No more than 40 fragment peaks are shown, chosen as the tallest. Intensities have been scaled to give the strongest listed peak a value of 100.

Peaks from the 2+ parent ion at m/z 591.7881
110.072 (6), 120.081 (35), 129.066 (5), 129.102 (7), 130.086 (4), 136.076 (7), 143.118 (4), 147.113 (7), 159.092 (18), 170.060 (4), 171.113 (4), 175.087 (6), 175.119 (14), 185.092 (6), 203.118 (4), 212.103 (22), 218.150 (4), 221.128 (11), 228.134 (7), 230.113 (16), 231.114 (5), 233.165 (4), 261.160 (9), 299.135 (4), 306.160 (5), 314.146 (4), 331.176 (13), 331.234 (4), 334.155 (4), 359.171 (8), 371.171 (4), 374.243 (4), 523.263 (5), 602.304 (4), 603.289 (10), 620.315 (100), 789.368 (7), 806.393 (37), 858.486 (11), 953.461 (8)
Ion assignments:
| m/z | ion |
|---|---|
| 175.119 | y1 |
| 523.263 | y4 |
| 620.315 | y5 |
| 806.393 | y6 |
| 953.461 | y7 |
| 129.066 | b2 |
| 230.113 | b3 |
| 602.304 | y5-H2O |
| 603.289 | y5-NH3 |
| 789.368 | y6-NH3 |
| 212.103 | b3-H2O |
| 359.171 | b4-H2O |
| 185.092 | int. PS |
| 299.135 | int. PSN |
| 306.160 | int. FW-CO |
| 334.155 | int. FW |
| 371.171 | int. WPS |
| 120.081 | immonium F |
| 159.092 | immonium W |
Rank 1: GATFWPSNFR, probability 99%
Modifications: none
Explained intensity: 71%
Bond coverage: 6 of 9
Order not fixed by the main ion series: G1-A2, S7-F9

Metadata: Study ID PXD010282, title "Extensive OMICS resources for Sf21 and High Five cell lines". The study's record names Spodoptera frugiperda and Trichoplusia ni. Proteolysis: trypsin. The software merged each recognised isotope cluster into one peak at charge 1.